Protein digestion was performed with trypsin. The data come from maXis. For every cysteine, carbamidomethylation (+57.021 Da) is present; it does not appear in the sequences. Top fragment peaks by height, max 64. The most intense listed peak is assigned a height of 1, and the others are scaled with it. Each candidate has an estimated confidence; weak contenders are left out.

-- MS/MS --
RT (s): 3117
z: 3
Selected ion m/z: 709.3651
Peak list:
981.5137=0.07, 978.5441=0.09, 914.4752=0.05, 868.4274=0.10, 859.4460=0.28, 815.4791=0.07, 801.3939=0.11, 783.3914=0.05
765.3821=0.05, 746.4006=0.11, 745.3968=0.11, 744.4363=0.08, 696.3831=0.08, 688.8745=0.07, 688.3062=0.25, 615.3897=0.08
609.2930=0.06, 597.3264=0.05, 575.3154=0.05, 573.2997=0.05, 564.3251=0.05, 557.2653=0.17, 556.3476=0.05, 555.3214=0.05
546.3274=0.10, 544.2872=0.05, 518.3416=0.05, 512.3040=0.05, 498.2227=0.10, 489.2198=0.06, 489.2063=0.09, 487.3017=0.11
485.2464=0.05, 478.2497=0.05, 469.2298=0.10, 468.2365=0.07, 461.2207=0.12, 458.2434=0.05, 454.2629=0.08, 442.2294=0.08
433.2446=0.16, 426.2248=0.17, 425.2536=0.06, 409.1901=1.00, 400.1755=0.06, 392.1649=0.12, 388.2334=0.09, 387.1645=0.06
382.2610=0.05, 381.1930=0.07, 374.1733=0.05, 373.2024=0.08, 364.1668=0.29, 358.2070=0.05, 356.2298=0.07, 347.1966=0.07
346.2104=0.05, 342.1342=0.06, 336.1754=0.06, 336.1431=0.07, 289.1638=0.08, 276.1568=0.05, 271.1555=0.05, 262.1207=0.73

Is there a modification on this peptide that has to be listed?
Yes. Mods: deamidation on N6.

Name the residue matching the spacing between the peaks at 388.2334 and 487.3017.
Subtraction gives 99.0683, which matches the residue mass of valine (V) (99.0684).

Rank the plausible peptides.
FNFPEN(+0.98)GVELYAEKVVNR (0.95)

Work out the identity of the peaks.
b(2) 262.12 | y(2)-H2O 271.16 | y(2) 289.16 | internal PEN(+0.98) 342.13 | internal FPE 374.17 | a(3) 381.19 | y(3) 388.23 | b(3)-NH3 392.16 | b(3) 409.19 | y(4) 487.30 | b(4)-NH3 489.22 | internal PEN(+0.98)GV 498.22 | y(15)^3+ 573.30 | y(6) 744.44 | y(13)^2+ 746.40 | y(7) 815.48 | y(15)^2+ 859.45 | y(8) 978.54